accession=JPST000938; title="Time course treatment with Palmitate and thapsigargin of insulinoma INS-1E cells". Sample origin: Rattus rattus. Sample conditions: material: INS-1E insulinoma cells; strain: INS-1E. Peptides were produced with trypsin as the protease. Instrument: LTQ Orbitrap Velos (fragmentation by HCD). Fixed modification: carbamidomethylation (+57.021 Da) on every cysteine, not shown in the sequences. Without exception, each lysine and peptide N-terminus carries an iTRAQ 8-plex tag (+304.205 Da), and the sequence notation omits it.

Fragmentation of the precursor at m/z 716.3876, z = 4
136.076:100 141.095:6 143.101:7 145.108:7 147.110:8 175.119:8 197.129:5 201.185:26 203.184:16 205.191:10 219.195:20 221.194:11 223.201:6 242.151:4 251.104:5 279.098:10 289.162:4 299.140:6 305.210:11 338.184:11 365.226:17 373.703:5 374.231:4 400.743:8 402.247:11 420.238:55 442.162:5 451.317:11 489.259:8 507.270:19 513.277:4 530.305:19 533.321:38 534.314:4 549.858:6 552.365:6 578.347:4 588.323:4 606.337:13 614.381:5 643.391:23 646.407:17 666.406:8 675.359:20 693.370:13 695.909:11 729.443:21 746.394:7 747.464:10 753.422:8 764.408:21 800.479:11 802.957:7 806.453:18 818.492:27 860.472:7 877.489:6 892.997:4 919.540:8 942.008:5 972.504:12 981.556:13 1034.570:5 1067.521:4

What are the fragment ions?
136.076 [immonium Y] | 420.238 [b1] | 643.391 [y5] | 764.408 [b5] | 675.359 [b4-H2O] | 507.270 [b2] | 530.305 [y4] | 806.453 [y6] | 693.370 [b4] | 606.337 [b3] | 972.504 [b13++] | 305.210 [intact tag] | 402.247 [y3] | 489.259 [b2-H2O] | 175.119 [y1] | 919.540 [y7] | 746.394 [b5-H2O] | 877.489 [b6] | 1034.570 [y8] | 513.277 [y4-NH3] | 242.151 [int LQ] | 578.347 [a3] | 289.162 [y2] | 588.323 [b3-H2O]

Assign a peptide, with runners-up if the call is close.
1. DSVSALSDKTSEDLYLQLNR [0.99]

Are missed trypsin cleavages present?
1 (after K9).